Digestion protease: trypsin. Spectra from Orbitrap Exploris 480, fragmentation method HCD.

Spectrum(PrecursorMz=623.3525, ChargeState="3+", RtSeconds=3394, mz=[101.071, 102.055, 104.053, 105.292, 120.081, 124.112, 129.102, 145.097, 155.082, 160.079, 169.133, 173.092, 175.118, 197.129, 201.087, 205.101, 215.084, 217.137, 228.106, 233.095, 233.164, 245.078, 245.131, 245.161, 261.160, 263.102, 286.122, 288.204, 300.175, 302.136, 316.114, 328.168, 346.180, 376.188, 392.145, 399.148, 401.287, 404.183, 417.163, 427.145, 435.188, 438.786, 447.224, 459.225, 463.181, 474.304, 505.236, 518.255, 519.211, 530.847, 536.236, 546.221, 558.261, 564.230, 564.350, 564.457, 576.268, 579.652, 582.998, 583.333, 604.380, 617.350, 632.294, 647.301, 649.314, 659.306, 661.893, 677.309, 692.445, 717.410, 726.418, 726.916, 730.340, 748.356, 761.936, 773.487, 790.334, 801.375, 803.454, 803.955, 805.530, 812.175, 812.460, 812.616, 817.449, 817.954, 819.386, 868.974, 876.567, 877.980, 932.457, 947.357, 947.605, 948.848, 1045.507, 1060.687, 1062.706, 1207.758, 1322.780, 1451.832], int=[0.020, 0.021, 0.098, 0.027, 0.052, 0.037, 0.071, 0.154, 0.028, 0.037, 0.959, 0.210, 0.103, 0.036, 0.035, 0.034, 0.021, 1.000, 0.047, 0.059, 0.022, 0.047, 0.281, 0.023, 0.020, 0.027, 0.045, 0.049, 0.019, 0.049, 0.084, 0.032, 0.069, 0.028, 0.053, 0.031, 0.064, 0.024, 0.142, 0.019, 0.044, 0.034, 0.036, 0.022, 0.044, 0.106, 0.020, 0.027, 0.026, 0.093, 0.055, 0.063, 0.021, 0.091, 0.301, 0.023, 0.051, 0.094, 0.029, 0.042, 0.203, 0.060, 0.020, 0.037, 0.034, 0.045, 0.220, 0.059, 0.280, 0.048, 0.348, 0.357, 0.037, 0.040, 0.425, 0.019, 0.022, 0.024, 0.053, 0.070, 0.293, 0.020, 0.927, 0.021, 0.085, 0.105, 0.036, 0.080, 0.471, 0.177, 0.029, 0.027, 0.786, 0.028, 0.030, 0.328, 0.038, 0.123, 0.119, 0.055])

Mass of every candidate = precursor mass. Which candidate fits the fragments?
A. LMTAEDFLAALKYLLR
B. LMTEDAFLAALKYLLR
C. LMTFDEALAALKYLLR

(A)
Matched b and y ions by option: 23 for A, 19 for B and 17 for C.

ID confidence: firm, 99%
Explained peaks:
102.055 imm. E
104.053 imm. M
120.081 imm. F
145.097 int TA-28
155.082 int TA-18
173.092 int TA
175.118 y1
201.087 int AE
205.101 int MT-28
215.084 int MT-18
217.137 a2
233.095 int MT
233.164 int FL-28
245.078 int ED
245.131 b2
261.160 int FL
263.102 int DF
288.204 y2
302.136 int TAE
316.114 int AED
328.168 b3-18
346.180 b3
376.188 int DFL
392.145 int EDF
401.287 y3
417.163 int TAED
438.786 y7^2
447.224 int DFLA
463.181 int AEDF
474.304 y8^2
530.847 y9^2
564.350 y4
604.380 y10^2
617.350 precursor-18^3
661.893 y11^2
692.445 y5
717.410 y12-18^2
726.418 y12^2
726.916 y12^2 13C
761.936 y13^2
803.454 y14-18^2
803.955 y14-18^2 13C
805.530 y6
812.460 y14^2
868.974 y15-18^2
876.567 y7
877.980 y15^2
947.605 y8
1045.507 b10-18
1060.687 y9
1207.758 y10
1322.780 y11
1451.832 y12